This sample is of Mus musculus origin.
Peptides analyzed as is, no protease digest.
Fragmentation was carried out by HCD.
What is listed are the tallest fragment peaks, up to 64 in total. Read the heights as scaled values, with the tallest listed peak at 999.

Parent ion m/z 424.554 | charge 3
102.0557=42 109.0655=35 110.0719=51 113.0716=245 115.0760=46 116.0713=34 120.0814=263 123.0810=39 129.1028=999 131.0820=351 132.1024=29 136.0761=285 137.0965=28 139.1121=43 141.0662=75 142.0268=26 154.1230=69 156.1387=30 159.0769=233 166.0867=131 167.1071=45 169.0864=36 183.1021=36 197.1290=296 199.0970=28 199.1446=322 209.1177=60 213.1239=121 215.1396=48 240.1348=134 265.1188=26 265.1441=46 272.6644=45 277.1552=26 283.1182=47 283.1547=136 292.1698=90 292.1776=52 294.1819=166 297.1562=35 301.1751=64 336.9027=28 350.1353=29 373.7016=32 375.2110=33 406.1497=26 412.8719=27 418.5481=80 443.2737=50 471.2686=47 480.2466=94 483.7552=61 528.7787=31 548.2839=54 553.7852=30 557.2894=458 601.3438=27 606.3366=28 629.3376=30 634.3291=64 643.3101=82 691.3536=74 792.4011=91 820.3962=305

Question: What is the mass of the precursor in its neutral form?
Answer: Neutral mass = 3 × (m/z − 1.00728) = 1270.640 Da.

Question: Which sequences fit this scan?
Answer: GTGGRSIYGEKF 99%

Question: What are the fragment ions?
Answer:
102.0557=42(imm. E) 109.0655=35(none) 110.0719=51(none) 113.0716=245(none) 115.0760=46(none) 116.0713=34(none) 120.0814=263(imm. F) 123.0810=39(none) 129.1028=999(none) 131.0820=351(a2) 132.1024=29(none) 136.0761=285(imm. Y) 137.0965=28(none) 139.1121=43(none) 141.0662=75(b2-H2O) 142.0268=26(none) 154.1230=69(none) 156.1387=30(none) 159.0769=233(b2) 166.0867=131(y1) 167.1071=45(none) 169.0864=36(none) 183.1021=36(none) 197.1290=296(none) 199.0970=28(none) 199.1446=322(none) 209.1177=60(none) 213.1239=121(none) 215.1396=48(none) 240.1348=134(none) 265.1188=26(none) 265.1441=46(none) 272.6644=45(none) 277.1552=26(y2-NH3) 283.1182=47(none) 283.1547=136(none) 292.1698=90(none) 292.1776=52(none) 294.1819=166(y2) 297.1562=35(none) 301.1751=64(none) 336.9027=28(none) 350.1353=29(int YGE) 373.7016=32(none) 375.2110=33(none) 406.1497=26(none) 412.8719=27(none) 418.5481=80(precursor-H2O 3+) 443.2737=50(none) 471.2686=47(none) 480.2466=94(y4) 483.7552=61(none) 528.7787=31(y9 2+) 548.2839=54(y10-H2O 2+) 553.7852=30(b11 2+) 557.2894=458(y10 2+) 601.3438=27(a7) 606.3366=28(none) 629.3376=30(b7) 634.3291=64(none) 643.3101=82(y5) 691.3536=74(none) 792.4011=91(b8) 820.3962=305(none)

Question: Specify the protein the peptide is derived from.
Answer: Peptidyl-prolyl cis-trans isomerase A (Ppia, P17742), residues 72 to 83.

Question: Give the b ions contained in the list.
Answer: b2, b7, b8 and b11.

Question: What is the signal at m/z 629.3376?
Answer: Assignment for m/z 629.3376: b7, i.e. the first 7 residues (GTGGRSI), charge 1+.

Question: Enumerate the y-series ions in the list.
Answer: y1, y2, y4, y5, y9 and y10.